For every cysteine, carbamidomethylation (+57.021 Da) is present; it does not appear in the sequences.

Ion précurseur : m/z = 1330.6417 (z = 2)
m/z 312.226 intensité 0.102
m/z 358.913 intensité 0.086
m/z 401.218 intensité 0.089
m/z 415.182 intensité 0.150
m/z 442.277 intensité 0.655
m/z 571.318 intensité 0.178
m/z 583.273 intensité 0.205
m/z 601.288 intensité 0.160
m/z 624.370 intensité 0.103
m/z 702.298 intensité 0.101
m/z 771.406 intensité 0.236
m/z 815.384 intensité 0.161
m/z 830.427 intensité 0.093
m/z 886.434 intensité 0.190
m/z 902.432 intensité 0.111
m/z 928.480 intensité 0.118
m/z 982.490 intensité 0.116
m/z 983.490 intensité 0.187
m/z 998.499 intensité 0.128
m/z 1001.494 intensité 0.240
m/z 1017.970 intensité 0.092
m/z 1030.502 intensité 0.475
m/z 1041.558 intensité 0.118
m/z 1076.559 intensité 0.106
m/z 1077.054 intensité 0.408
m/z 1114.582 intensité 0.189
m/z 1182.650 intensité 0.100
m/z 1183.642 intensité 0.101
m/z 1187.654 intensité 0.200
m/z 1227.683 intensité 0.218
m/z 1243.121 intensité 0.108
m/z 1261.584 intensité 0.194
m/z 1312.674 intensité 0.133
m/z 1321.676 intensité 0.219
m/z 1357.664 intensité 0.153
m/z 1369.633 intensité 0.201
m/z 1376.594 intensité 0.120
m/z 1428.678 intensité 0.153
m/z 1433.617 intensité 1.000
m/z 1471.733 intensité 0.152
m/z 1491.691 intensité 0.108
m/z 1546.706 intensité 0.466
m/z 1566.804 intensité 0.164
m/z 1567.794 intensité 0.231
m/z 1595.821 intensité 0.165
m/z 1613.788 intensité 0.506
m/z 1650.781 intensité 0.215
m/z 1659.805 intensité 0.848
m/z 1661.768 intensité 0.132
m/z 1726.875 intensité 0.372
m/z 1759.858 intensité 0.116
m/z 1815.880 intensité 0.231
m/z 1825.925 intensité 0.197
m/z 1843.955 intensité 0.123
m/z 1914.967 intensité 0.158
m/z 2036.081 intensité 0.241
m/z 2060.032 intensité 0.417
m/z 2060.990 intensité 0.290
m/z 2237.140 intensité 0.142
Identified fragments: 442.277 y4, 571.318 y5 +E, 771.406 y7 +AE, 886.434 y8 +D, 1261.584 y11 +DM(ox)I, 1376.594 y12 +D, 1433.617 y13 +G, 1546.706 y14 +L, 1659.805 y15 +L, 1815.880 y17 +GV, 2060.032 y19 +PF, 1030.502 y19^2+, 601.288 b6, 902.432 b9 +PFG, 1001.494 b10 +V, 1114.582 b11 +L, 1227.683 b12 +L, 1661.768 b16, 982.490 y9-17, 1369.633 y13-64, 583.273 b6-18, 983.490 b10-18, 401.218 int(PFGV), 415.182 int(IGDE)
Likeliest peptide: SVIGDEPFGVLLGDDM(ox)IDAEEPGIR
Reliability: 0.99
Modifications: oxidation on M16
Formula: C115H182N28O42S
Precursor error: +0.1 ppm
Matched intensity: 54%
Backbone bonds with an ion: 13 of 24
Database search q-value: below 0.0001
Protein match: UTP--glucose-1-phosphate uridylyltransferase (galU, Q1DCE1)
Position in protein: 127-151
Measured neutral mass: 2659.269 Da
Stretches of unproven order: S1-E6, P7-F8, D15-M16, A19-E20, P22-R25

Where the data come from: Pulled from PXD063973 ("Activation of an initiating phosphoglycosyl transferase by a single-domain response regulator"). The sample was taken from Myxococcus xanthus DK 1622. The sample: strain: DK1622 background; material: cells. enzyme=trypsin. Fragment spectra were generated by HCD and measured on Orbitrap Exploris 480.